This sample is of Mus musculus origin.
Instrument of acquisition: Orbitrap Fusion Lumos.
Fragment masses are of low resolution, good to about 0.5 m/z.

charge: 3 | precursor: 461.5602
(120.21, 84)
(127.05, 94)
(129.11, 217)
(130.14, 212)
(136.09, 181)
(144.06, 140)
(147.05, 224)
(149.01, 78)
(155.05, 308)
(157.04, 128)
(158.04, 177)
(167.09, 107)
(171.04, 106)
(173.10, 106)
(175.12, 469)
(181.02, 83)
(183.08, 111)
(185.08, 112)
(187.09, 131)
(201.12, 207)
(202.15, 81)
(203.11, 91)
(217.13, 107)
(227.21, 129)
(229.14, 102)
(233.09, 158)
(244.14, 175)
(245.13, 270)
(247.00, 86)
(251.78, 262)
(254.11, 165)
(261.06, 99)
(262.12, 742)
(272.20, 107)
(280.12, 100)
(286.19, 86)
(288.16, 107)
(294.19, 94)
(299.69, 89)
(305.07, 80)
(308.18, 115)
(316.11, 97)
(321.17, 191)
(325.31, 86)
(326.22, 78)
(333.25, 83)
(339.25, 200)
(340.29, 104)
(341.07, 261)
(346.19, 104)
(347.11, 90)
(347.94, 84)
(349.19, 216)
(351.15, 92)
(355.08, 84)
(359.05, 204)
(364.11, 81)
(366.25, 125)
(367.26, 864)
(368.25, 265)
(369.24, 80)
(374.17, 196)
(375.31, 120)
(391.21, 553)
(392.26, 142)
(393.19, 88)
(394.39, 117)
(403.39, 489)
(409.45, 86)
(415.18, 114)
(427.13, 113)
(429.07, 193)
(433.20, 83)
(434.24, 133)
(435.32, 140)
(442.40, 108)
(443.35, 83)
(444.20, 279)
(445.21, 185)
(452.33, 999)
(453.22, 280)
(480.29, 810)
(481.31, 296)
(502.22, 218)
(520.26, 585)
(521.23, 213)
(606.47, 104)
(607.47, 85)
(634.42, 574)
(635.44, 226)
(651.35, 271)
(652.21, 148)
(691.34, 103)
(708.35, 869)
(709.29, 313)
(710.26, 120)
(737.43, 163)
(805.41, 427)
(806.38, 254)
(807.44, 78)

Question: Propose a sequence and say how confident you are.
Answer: RPIIPGMEFS[+79.9663]R
How sure: 0.99
Other possibilities: n/a

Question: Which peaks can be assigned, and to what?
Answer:
129.11 a1
175.12 y1
244.14 y2-H3PO4
254.11 b2
339.25 a3
367.26 b3
368.25 b3 13C
391.21 y3-H3PO4
392.26 y3-H3PO4 13C
403.39 y7-H3PO4^2+ or y6^2+
452.33 y7^2+
480.29 b4
481.31 b4 13C
520.26 y4-H3PO4
521.23 y4-H3PO4 13C
634.42 b6
635.44 b6 13C
651.35 y5-H3PO4
652.21 y5-H3PO4 13C
708.35 y6-H3PO4
709.29 y6-H3PO4 13C
805.41 y7-H3PO4

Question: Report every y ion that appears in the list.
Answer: y1 and y7.

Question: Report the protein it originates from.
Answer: Sphingosine 1-phosphate receptor 1 (S1pr1, O08530), residues 342 to 352.